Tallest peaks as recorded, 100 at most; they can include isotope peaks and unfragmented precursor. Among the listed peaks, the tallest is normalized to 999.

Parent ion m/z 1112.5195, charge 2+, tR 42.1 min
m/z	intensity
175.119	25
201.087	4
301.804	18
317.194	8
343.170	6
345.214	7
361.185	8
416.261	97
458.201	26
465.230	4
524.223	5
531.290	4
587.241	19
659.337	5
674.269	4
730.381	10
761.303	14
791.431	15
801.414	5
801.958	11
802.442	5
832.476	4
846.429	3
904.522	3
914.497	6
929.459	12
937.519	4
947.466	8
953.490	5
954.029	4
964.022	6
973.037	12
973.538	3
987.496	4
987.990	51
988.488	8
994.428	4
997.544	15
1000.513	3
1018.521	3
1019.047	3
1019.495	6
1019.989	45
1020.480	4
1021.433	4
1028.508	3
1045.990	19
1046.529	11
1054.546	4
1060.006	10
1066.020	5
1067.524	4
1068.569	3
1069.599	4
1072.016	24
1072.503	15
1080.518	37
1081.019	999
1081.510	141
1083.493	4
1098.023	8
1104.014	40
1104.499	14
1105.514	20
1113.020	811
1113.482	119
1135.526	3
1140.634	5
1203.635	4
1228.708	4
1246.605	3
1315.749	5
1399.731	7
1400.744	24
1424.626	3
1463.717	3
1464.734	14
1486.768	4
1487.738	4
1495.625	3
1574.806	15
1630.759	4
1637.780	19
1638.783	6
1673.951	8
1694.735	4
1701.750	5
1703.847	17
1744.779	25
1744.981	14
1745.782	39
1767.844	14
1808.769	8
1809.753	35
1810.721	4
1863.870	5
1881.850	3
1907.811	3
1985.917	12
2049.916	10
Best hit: ADRDESSPYAAM[Oxidation]LAAQDVAAR
Probability: 90%
Competing matches: -
Mods: oxidation on M12; Calculated monoisotopic mass: 2223.0226 Da; Matched intensity: 15%; Bonds covered: 15 of 20; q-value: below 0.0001; Order taken from the database: A1-D2, P8-Y9, A10-M12
Annotated peaks:
175.119 y1
317.194 y3
343.170 b3
416.261 y4
458.201 b4
531.290 y5
587.241 b5
659.337 y6
674.269 b6
730.381 y7
761.303 b7
801.414 y8
914.497 y9
997.544 y10-CH4SO
1019.495 y19++
1021.433 b9
1080.518 prec-CH4SO++
1104.014 prec-NH3++
1399.731 y14-CH4SO
1463.717 y14
1486.768 y15-CH4SO
1637.780 y16
1638.783 y16 isotope
1744.779 b17-CH4SO
1745.782 b17-CH4SO isotope
1808.769 b17
1863.870 y18-H2O
1881.850 y18
1907.811 b18
1985.917 b20-CH4SO
2049.916 b20

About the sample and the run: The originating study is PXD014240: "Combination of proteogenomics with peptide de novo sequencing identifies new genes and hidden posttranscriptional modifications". The sample comes from Sordaria macrospora. The sample: strain: R19027 (wild type); genotype: wild type; genome: PRJNA391581; material: mycelium; time: 7 days; medium: BMM liquid medium; method: trypsin digestion, pH 8. Protease: trypsin.